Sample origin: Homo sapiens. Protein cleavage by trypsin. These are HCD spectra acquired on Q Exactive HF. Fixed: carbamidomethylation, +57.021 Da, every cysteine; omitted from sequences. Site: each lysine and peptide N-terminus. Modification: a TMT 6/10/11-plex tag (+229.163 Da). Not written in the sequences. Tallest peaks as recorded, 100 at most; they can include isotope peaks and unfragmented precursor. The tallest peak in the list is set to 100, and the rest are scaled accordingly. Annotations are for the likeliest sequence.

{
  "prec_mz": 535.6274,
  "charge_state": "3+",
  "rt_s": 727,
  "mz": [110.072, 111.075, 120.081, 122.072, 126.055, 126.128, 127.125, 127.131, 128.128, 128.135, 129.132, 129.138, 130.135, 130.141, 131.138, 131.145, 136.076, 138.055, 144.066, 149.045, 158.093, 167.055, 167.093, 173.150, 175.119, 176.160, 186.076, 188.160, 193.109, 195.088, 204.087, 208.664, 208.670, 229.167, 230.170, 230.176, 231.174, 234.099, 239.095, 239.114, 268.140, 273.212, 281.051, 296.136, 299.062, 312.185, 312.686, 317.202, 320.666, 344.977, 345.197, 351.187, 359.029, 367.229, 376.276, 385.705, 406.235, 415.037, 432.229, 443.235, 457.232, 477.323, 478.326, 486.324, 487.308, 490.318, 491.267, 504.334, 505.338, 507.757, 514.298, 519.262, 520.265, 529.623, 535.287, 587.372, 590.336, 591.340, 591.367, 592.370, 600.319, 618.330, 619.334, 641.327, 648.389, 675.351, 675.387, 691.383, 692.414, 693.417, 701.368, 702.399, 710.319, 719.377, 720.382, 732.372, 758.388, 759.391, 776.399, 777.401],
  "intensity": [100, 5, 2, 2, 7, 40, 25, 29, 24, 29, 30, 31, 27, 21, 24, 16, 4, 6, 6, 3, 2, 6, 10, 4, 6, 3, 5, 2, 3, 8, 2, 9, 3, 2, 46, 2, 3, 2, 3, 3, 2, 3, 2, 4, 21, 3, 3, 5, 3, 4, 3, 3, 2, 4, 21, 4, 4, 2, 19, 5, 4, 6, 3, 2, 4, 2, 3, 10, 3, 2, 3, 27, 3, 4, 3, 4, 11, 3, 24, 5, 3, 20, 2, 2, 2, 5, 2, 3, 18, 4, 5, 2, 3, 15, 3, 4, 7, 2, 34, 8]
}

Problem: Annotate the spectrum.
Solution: 376.276 = y1+ +K | 504.334 = y2+ +Q | 591.367 = y3+ +S | 692.414 = y4+ +T | 317.202 = b1+ +S | 432.229 = b2+ +D | 519.262 = b3+ +S | 618.330 = b4+ +V | 719.377 = b5+ +T | 776.399 = b6+ +G | 457.232 = b7++ +H | 507.757 = b8++ +T | 486.324 = y2-H2O+ | 487.308 = y2-NH3+ | 675.387 = y4-NH3+ | 406.235 = y5-H2O++ | 600.319 = b4-H2O+ | 701.368 = b5-H2O+ | 758.388 = b6-H2O+ | 491.267 = a3+ | 590.336 = a4+ | 691.383 = a5+ | 529.623 = p-H2O+++ | 167.093 = internal GH-CO | 195.088 = internal GH | 239.114 = internal HT | 296.136 = internal TGH | 110.072 = Imm-H | 230.170 = whole tag | 126.128 = reporter | 127.125 = reporter | 127.131 = reporter | 128.128 = reporter | 128.135 = reporter | 129.132 = reporter | 129.138 = reporter | 130.135 = reporter | 130.141 = reporter | 131.138 = reporter | 131.145 = reporter | 111.075 = Imm-H isotope | 231.174 = whole tag isotope | 505.338 = y2+ isotope | 520.265 = b3+ isotope | 591.340 = a4+ isotope | 592.370 = y3+ isotope | 619.334 = b4+ isotope | 693.417 = y4+ isotope | 720.382 = b5+ isotope | 759.391 = b6-H2O+ isotope | 777.401 = b6+ isotope

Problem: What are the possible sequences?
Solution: SDSVTGHTSQK 0.99

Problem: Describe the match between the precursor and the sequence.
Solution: That is an error of +2.0 ppm, since the calculated m/z is 535.6263.

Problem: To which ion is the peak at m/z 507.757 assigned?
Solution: The ion observed at m/z 507.757 is b8++. It represents the first 8 residues (SDSVTGHT), charge 2+.